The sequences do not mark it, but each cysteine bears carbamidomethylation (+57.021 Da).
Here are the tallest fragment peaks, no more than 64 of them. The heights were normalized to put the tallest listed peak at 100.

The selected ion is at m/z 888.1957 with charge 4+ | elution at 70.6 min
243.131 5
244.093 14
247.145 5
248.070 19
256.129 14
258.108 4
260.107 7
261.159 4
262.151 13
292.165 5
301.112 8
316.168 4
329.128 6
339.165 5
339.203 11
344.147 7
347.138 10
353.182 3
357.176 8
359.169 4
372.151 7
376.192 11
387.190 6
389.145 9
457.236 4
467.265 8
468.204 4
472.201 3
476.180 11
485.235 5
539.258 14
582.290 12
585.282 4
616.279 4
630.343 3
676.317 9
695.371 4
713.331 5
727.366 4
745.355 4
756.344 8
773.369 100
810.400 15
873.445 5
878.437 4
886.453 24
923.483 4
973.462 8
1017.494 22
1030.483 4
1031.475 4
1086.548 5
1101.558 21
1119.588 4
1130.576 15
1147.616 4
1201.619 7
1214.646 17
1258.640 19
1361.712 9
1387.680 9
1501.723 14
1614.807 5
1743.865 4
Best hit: KYPQLQDLDLFVSCVEINEGALMLPHYNSR
Conf.: high
Also possible: none close
PTMs: only the fixed ones
Monoisotopic mass: 3548.7432 Da
Error: +3.0 ppm
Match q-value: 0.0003
Stretches of unproven order: K1-Y2, P3-D7, L8-D9, V12-E16, S29-R30
Marked peaks:
- y(6), 773.37
- y(7), 886.45
- y(8), 1017.49
- b(9), 1101.56
- y(11), 1258.64
- int. SC, 248.07
- b(10), 1214.65
- y(9), 1130.58
- int. QD, 244.09
- y(13), 1501.72
- y(4), 539.26
- y(2), 262.15
- int. PQLQD, 582.29
- y(3), 376.19
- int. PQL, 339.20
- int. SCVE, 476.18
- int. VSC, 347.14
- b(11), 1361.71
- y(5), 676.32
- y(12), 1387.68
- y(6)-NH3, 756.34
- int. PQLQ, 467.27
- int. LQD, 357.18
- int. NEG, 301.11
- int. NEGA, 372.15
- int. DLD, 344.15
- int. CV, 260.11
- y(10), 1201.62
- int. VSC-H2O, 329.13
- y(6)²⁺, 387.19
- b(2), 292.17
- int. FV, 247.15
- int. QLQD, 485.24
- b(7), 873.45
- y(14), 1614.81
- int. LF, 261.16
- int. ALM, 316.17
- int. EGA, 258.11
- y(3)-NH3, 359.17
- int. PQLQDL, 695.37
- int. QDLD, 472.20

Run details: Digested with trypsin. Frag. method: HCD.